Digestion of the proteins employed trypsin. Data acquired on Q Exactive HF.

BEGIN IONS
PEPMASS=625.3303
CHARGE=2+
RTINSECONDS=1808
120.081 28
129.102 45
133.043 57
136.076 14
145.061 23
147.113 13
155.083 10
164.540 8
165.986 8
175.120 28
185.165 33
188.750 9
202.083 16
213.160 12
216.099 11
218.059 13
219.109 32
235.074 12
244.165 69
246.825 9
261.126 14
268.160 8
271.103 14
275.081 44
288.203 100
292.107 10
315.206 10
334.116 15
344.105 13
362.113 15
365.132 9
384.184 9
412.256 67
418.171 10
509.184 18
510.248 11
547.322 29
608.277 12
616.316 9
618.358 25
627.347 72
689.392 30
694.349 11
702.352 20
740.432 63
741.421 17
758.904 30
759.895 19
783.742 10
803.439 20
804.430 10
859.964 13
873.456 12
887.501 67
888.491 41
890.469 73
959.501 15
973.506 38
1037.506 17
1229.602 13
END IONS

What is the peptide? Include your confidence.
1. VLM(ox)SNAATSALR - 0.99

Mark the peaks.
175.120 = y1; 185.165 = a2; 213.160 = b2; 288.203 = y2; 510.248 = y10-H2O^2; 547.322 = y5; 618.358 = y6; 689.392 = y7; 803.439 = y8; 890.469 = y9; 973.506 = y10-CH4SO; 1037.506 = y10